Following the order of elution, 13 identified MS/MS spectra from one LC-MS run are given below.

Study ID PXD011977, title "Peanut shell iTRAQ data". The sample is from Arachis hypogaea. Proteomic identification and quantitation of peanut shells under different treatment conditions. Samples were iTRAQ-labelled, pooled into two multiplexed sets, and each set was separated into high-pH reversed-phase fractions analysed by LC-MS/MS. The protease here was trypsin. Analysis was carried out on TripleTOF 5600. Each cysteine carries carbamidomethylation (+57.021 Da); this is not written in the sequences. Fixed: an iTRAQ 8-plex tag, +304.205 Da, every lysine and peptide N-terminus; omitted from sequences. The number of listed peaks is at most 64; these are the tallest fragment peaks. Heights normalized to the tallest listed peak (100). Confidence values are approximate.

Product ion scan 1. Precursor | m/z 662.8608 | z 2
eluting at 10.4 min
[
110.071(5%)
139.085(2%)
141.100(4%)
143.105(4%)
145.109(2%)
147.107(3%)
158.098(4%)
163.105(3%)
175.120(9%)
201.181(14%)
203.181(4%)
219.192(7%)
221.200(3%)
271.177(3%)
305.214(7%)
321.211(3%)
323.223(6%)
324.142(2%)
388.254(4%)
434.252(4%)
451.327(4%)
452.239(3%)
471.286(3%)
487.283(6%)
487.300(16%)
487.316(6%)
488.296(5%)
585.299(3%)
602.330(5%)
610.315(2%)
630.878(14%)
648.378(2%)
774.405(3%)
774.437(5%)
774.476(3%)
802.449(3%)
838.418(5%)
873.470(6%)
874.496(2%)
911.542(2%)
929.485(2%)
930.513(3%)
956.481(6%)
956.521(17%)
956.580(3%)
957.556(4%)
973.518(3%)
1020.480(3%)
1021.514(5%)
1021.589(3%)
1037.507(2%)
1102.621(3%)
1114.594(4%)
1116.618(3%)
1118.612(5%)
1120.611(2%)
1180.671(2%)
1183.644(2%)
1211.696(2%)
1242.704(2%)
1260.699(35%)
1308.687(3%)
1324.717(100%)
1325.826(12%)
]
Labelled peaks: y1 at 175.120, y2-NH3 at 271.177, intact tag at 305.214, b1 at 452.239, y4 at 487.300, y5-NH3 at 585.299, y5 at 602.330, b3 at 610.315, y7 at 802.449, b5 at 838.418, y8 at 873.470, b7-CH4SO at 973.518, b7-NH3 at 1020.480, b7 at 1037.507, precursor at 1324.717
Best hit: M(+15.99)ASIDAQLR
Confidence in the match: probable, 90%
Mods: oxidation on M1
Elemental formula: C48[13C]7H97N16[15N]O18S
Mass error: -4.0 ppm
Backbone bonds with an ion: 7 of 8
Neutral mass: 1323.707 Da

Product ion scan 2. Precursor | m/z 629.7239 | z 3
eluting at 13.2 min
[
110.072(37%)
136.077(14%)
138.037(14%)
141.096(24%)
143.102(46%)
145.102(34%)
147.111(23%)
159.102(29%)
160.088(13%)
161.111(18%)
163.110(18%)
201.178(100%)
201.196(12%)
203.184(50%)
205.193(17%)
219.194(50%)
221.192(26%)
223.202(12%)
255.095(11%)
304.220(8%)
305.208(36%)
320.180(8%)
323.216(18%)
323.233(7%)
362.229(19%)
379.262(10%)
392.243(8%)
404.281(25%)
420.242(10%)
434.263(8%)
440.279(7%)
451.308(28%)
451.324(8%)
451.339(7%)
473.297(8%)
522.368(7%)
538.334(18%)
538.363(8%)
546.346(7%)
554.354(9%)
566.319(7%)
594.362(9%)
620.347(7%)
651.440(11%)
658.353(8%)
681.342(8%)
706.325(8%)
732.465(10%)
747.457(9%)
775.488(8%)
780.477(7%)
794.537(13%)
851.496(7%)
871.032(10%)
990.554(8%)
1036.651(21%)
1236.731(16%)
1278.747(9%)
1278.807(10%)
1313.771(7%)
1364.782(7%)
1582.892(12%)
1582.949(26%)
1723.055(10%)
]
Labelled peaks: b1 at 362.229, y1 at 451.324, b5^2+ at 554.354, y3 at 651.440, y4 at 780.477, b2 at 794.537, b4 at 1036.651, b6 at 1236.731
Best hit: GKIEAELSK
Confidence in the match: probable, 90%
Mods: only the fixed ones
Elemental formula: C63[13C]21H147N20[15N]3O24
Mass error: -5.6 ppm
Backbone bonds with an ion: 6 of 8
Protein: 14-3-3 domain-containing protein (Ahy_A04g017085, A0A445D9X7)
Protein positions: 91-99
Neutral mass: 1886.150 Da

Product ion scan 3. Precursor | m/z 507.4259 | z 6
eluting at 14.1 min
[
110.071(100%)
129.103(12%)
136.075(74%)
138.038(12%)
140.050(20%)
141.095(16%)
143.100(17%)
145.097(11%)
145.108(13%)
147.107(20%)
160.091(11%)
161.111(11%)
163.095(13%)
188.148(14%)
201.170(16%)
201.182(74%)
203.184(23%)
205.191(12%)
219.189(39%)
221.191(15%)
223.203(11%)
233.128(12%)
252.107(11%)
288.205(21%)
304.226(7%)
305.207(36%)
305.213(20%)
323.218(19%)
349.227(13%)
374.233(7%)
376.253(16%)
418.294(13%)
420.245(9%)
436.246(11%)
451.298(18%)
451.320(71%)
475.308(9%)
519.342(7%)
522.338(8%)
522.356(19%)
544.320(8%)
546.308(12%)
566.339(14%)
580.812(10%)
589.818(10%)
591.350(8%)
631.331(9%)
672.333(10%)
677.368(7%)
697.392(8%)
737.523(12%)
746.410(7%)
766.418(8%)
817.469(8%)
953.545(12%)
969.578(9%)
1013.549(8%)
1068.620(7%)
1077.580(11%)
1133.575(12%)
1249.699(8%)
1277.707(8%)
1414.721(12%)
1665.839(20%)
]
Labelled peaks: Imm-H at 110.071, Imm-Y at 136.075, intact tag at 305.213, y1 at 451.320, y2 at 522.356, b7-H2O^2+ at 580.812, b7^2+ at 589.818, b14^3+ at 672.333, b6 at 1077.580, a8 at 1249.699, b8 at 1277.707, b9 at 1414.721, b11 at 1665.839
Best hit: ERDIMQTVHHNAYDQDPYAK
Confidence in the match: probable, 90%
Mods: only the fixed ones
Elemental formula: C118[13C]14H203N37[15N]2O41S
Mass error: -0.4 ppm
Backbone bonds with an ion: 8 of 19
Neutral mass: 3038.512 Da

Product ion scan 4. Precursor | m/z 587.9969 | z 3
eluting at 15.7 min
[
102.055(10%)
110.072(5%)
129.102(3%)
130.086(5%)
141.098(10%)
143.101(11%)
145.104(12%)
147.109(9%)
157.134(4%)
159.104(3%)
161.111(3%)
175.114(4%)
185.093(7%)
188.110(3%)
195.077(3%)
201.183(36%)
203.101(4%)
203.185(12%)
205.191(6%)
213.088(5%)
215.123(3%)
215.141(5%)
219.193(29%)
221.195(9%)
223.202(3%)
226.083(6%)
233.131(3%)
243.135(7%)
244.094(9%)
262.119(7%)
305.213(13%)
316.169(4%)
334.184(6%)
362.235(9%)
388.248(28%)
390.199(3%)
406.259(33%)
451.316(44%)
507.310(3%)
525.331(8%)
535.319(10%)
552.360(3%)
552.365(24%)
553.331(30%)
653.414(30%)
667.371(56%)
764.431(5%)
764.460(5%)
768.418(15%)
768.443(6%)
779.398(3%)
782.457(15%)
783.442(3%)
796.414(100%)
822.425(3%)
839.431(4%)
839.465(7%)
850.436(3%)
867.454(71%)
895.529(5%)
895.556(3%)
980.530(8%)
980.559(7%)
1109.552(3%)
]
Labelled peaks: Imm-E at 102.055, int TT-H2O at 185.093, int TT at 203.101, int LE-CO at 215.141, int NE-H2O at 226.083, int LE at 243.135, int NE at 244.094, int FN at 262.119, intact tag at 305.213, b1 at 406.259, y1 at 451.316, a2 at 525.331, b2-H2O at 535.319, y2 at 552.365, b2 at 553.331, y3 at 653.414, b3 at 667.371, a4 at 768.418, b4-NH3 at 779.398, y4 at 782.457, b4 at 796.414, b5-NH3 at 850.436, b5 at 867.454, y5 at 895.529, b6 at 980.530
Best hit: TFNEALETTK
Confidence in the match: secure, 99%
Mods: only the fixed ones
Elemental formula: C64[13C]14H128N18[15N]2O25
Mass error: -4.6 ppm
Backbone bonds with an ion: 9 of 9
Neutral mass: 1760.969 Da

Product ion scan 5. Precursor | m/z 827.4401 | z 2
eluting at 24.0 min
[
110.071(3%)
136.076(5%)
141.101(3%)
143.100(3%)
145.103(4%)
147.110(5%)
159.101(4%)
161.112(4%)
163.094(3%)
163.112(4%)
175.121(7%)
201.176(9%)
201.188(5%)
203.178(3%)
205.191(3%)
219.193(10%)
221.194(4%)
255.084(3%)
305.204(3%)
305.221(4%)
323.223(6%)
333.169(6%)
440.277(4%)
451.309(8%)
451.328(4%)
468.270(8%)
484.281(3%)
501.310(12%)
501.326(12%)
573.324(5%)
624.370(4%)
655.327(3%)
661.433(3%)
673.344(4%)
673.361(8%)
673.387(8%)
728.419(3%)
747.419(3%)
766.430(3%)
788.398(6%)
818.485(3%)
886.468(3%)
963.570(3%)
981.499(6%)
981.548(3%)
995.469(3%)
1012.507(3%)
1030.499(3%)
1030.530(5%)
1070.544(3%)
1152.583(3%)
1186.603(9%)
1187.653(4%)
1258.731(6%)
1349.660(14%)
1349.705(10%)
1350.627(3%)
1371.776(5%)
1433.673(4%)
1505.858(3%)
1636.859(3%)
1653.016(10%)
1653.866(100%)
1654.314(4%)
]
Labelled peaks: Imm-Y at 136.076, y1 at 175.121, a1 at 440.277, b1 at 468.270, y5-NH3 at 484.281, y5 at 501.310, b3 at 624.370, y7 at 673.361, y8 at 788.398, y10-H2O at 1012.507, y10 at 1030.530, y12 at 1186.603
Best hit: YGVELDGDGLGVR
Confidence in the match: secure, 99%
Mods: only the fixed ones
Elemental formula: C65[13C]7H116N19[15N]O24
Mass error: -1.2 ppm
Backbone bonds with an ion: 6 of 12
Neutral mass: 1652.866 Da

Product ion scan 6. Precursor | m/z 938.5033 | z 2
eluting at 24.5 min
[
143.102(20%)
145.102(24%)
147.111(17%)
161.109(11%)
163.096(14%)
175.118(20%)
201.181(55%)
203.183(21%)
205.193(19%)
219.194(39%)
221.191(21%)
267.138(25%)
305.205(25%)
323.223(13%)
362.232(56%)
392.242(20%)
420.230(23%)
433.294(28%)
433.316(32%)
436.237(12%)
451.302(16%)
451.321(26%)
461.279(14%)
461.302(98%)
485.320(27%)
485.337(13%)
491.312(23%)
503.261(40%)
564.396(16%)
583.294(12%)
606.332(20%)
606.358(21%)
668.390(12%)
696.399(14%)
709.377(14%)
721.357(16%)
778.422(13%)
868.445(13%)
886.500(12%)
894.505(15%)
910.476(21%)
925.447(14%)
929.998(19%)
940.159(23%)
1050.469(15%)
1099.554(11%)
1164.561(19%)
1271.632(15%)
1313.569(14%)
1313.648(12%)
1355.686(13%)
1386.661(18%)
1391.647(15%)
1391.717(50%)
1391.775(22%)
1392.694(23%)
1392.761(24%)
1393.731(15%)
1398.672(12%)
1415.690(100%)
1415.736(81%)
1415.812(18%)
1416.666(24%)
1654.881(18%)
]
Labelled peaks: y1 at 175.118, b1 at 362.232, b2 at 461.302, y9 at 925.447, precursor-NH3^2+ at 929.998, y12 at 1164.561, b13-H2O at 1392.761, y15-NH3 at 1398.672, y15 at 1415.690
Best hit: GVPGPPAAFSPAGSFGR
Confidence in the match: probable, 90%
Mods: only the fixed ones
Elemental formula: C79[13C]7H130N23[15N]O23
Mass error: -1.4 ppm
Backbone bonds with an ion: 5 of 16
Neutral mass: 1874.992 Da

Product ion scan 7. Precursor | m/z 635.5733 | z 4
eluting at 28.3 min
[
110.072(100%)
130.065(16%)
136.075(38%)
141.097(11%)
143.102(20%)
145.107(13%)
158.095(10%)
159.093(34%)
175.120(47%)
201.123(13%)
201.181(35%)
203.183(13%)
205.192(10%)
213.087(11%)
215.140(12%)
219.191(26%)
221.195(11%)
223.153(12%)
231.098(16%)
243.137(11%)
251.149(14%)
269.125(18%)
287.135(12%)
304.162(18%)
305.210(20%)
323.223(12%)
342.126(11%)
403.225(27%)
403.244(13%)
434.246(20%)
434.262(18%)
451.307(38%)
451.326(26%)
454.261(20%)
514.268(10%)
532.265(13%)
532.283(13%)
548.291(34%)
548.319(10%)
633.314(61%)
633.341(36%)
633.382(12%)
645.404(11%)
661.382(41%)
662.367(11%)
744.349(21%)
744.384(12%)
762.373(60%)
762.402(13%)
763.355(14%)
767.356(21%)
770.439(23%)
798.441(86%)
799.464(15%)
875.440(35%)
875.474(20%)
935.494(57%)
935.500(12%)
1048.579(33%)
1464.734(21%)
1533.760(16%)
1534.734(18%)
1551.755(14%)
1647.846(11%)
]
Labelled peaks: Imm-H at 110.072, y1-NH3 at 158.095, Imm-W at 159.093, y1 at 175.120, int SI at 201.123, int ET-H2O at 213.087, int ET at 231.098, int LH at 251.149, y2-NH3 at 287.135, y2 at 304.162, intact tag at 305.210, y3 at 403.225, b1 at 434.262, y4-H2O at 514.268, y4 at 532.265, b2 at 548.291, y5 at 633.314, a3 at 633.382, b3 at 661.382, y6-H2O at 744.349, y6 at 762.373, b4 at 798.441, y7 at 875.440, b5 at 935.500, b6 at 1048.579, b9 at 1464.734, b10-H2O at 1533.760, b10-NH3 at 1534.734, b10 at 1551.755
Best hit: ENLHHIWDDSIIETEVER
Confidence in the match: secure, 99%
Mods: only the fixed ones
Elemental formula: C104[13C]7H171N30[15N]O37
Mass error: -0.6 ppm
Backbone bonds with an ion: 15 of 17
Neutral mass: 2538.264 Da

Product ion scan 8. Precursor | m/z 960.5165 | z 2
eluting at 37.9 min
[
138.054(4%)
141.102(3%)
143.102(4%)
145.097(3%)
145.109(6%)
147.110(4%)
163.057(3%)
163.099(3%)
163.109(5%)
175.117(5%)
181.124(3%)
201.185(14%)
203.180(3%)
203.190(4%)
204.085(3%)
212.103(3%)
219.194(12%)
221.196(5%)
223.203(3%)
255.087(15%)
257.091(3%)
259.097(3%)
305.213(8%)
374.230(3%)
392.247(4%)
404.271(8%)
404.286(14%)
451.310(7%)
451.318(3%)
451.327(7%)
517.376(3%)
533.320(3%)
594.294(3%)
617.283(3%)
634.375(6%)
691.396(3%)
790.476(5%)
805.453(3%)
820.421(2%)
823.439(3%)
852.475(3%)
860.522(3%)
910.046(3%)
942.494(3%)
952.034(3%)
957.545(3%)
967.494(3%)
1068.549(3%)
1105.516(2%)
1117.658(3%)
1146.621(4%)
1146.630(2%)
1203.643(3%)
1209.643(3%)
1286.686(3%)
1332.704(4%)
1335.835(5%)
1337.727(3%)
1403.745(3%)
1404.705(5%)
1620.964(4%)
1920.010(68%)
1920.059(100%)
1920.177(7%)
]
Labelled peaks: intact tag at 305.213, b1 at 392.247, y1 at 451.318, b3 at 634.375, b5 at 852.475, b6 at 967.494, y6 at 1068.549, b8 at 1209.643, y8 at 1286.686
Best hit: SLEFADELMEK
Confidence in the match: probable, 90%
Mods: only the fixed ones
Elemental formula: C71[13C]14H138N18[15N]2O27S
Mass error: +0.7 ppm
Backbone bonds with an ion: 6 of 10
Protein: Tetratricopeptide SHNi-TPR domain-containing protein (Ahy_B05g079494, A0A444Z9Z3)
Protein positions: 75-85
Neutral mass: 1919.018 Da

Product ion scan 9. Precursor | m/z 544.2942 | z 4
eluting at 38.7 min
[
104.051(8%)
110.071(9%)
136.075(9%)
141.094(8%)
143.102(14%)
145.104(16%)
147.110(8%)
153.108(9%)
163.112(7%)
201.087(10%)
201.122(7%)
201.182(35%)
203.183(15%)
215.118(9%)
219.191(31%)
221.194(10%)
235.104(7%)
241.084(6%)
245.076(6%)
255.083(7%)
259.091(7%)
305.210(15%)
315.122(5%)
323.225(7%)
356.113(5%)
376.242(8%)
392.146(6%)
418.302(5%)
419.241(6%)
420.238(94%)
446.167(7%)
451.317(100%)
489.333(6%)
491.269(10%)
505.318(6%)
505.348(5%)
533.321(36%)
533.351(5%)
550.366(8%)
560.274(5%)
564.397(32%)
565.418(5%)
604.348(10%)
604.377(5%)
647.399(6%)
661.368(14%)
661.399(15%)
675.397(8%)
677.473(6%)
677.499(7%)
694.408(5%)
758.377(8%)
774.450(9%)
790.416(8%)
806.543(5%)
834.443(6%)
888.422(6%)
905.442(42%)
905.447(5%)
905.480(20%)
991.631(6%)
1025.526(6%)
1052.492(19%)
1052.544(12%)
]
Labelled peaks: Imm-M at 104.051, intact tag at 305.210, int EDF at 392.146, b1 at 420.238, y1 at 451.317, a2 at 505.318, b2 at 533.321, y2 at 564.397, b3 at 661.368, y3 at 677.473, b4 at 790.416, y4 at 806.543, b5-NH3 at 888.422, b5 at 905.447
Best hit: DLQEDFMGGAEIIK
Confidence in the match: secure, 99%
Mods: only the fixed ones
Elemental formula: C82[13C]14H156N22[15N]2O30S
Mass error: -3.4 ppm
Backbone bonds with an ion: 9 of 13
Neutral mass: 2173.148 Da

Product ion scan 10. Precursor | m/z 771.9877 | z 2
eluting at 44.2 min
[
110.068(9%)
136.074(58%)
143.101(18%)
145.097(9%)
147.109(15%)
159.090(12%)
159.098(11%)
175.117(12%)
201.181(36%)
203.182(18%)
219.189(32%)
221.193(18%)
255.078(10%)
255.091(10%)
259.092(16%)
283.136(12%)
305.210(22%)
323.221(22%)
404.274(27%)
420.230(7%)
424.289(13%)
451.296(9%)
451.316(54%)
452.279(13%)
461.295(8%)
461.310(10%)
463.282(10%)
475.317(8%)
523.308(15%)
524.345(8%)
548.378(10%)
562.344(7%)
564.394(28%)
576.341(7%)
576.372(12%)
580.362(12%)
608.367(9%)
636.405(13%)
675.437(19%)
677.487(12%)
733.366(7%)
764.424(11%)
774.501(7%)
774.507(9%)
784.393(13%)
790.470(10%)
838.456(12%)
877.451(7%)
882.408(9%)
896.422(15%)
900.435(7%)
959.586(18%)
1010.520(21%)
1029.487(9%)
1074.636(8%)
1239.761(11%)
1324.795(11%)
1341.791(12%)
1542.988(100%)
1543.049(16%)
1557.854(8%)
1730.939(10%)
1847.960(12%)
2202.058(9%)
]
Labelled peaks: intact tag at 305.210, a1 at 424.289, y1 at 451.316, b1 at 452.279, b2 at 523.308, y2 at 564.394, b3 at 636.405, b7-H2O at 1074.636
Best hit: FALLETIK
Confidence in the match: probable, 90%
Mods: only the fixed ones
Elemental formula: C59[13C]14H123N15[15N]2O18
Mass error: -2.2 ppm
Backbone bonds with an ion: 5 of 7
Neutral mass: 1541.961 Da

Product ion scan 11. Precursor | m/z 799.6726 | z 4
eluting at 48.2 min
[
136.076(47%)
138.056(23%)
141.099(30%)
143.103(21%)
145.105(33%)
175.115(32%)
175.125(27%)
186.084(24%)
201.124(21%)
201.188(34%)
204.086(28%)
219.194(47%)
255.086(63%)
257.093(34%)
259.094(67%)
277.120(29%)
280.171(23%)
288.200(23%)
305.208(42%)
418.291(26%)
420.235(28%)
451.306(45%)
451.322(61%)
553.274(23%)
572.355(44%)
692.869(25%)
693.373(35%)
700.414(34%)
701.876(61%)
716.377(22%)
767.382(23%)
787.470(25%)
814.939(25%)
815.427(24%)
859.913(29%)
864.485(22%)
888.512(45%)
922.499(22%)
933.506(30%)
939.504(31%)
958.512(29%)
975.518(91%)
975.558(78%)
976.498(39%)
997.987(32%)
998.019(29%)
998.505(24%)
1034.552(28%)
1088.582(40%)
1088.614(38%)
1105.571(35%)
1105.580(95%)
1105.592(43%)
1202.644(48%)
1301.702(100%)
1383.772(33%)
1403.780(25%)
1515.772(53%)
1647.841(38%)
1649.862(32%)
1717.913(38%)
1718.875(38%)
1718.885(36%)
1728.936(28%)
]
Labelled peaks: y1 at 175.115, y2 at 288.200, y5 at 572.355, b10-H2O^2+ at 692.869, b10-NH3^2+ at 693.373, y6 at 700.414, b10^2+ at 701.876, b12-H2O^2+ at 815.427, y9-NH3 at 958.512, y9 at 975.518, b15^2+ at 997.987, b6 at 1034.552, y10 at 1088.614, b7 at 1105.580, b8 at 1202.644, b9 at 1301.702, b11-H2O at 1515.772, b12 at 1647.841, b13 at 1718.875
Best hit: REEESVAPVTMNAFELISTSQGLNLR
Confidence in the match: secure, 99%
Mods: only the fixed ones
Elemental formula: C130[13C]7H227N38[15N]O46S
Mass error: +2.0 ppm
Backbone bonds with an ion: 14 of 25
Neutral mass: 3194.661 Da

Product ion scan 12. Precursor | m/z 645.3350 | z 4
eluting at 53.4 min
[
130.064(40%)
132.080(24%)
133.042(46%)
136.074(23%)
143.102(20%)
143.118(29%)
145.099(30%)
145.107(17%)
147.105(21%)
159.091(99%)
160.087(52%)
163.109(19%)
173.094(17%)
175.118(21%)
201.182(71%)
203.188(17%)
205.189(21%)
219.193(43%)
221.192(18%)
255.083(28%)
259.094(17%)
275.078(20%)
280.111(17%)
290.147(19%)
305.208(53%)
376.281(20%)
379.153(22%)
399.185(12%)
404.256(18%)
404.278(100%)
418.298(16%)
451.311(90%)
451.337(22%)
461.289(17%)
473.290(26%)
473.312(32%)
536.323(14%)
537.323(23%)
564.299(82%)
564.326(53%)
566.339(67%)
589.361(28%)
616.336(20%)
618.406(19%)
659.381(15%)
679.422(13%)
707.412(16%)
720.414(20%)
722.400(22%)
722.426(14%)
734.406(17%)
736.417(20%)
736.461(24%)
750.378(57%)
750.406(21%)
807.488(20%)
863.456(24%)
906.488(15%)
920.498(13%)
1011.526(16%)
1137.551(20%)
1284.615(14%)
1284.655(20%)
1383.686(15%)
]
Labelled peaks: Imm-C(cam) at 133.042, Imm-W at 159.091, int GGC at 275.078, a1 at 376.281, b1 at 404.278, y1 at 451.311, a2 at 536.323, y2 at 566.339, y3 at 679.422, a3 at 722.400, y4 at 736.461, b3 at 750.378, y5 at 807.488, b5 at 920.498, b7 at 1137.551, b8 at 1284.615
Best hit: VCWLGGCFASDITAGIDK
Confidence in the match: secure, 99%
Mods: only the fixed ones
Elemental formula: C100[13C]14H180N28[15N]2O33S2
Mass error: -2.8 ppm
Backbone bonds with an ion: 10 of 17
Neutral mass: 2577.311 Da

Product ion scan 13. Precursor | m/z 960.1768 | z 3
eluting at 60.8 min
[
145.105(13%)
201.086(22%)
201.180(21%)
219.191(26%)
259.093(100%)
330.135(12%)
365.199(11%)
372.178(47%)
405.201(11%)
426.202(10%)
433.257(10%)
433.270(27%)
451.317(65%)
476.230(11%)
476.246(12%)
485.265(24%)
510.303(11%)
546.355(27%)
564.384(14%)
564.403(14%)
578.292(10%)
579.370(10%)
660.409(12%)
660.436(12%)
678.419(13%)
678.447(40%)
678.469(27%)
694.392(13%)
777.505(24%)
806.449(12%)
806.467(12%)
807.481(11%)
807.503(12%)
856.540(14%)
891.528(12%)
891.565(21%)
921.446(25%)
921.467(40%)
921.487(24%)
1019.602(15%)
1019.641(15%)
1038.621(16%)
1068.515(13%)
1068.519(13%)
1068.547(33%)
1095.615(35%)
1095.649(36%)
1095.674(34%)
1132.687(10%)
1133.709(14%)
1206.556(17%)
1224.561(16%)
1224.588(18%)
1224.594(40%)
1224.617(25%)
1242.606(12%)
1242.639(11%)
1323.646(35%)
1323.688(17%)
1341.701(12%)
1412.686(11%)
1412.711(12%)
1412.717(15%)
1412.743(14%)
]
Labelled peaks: int EEL at 372.178, b1 at 433.270, y1 at 451.317, b2 at 546.355, y2 at 564.403, y3-H2O at 660.436, y3 at 678.447, y4 at 777.505, b4 at 806.449, y5 at 891.565, b5 at 921.467, y6 at 1038.621, b6 at 1068.547, y7 at 1095.649, b8-H2O at 1224.588, b8 at 1242.606, b9-H2O at 1323.646, b10 at 1412.711
Best hit: QIMEDFSSVAEELGFNVNLK
Confidence in the match: secure, 99%
Mods: only the fixed ones
Elemental formula: C114[13C]14H204N30[15N]2O40S
Mass error: +1.5 ppm
Backbone bonds with an ion: 14 of 19
Neutral mass: 2877.509 Da